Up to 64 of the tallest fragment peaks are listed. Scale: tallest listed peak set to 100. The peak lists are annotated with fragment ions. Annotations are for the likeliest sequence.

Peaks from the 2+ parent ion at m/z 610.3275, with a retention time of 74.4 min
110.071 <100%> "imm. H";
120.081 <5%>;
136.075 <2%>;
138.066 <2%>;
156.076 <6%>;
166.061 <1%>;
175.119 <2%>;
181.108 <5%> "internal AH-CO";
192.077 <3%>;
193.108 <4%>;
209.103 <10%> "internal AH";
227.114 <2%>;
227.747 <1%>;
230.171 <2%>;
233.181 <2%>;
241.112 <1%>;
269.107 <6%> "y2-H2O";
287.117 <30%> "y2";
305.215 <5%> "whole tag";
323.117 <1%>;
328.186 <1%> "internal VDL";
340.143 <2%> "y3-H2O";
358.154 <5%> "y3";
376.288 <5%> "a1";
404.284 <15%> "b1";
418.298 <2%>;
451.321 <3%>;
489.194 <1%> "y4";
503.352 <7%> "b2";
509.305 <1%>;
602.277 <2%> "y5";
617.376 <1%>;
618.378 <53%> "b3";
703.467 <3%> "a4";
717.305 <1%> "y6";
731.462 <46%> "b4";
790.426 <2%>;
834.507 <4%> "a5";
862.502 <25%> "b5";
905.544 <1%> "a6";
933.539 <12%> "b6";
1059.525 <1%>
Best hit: [TMTpro]-VVDLMAHM, secure, 99%
Matched intensity: 88% | Bonds covered: 6 of 7 | Source protein: Glyceraldehyde-3-phosphate dehydrogenase (GAPDH, P04406) | Position in protein: 324-331 | Taxon: Homo sapiens | Neutral mass: 1218.640 Da

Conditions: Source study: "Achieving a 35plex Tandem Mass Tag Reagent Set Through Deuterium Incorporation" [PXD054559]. The analysed material came from Homo sapiens. Protein digestion was performed with trypsin. The spectra were recorded with HCD fragmentation.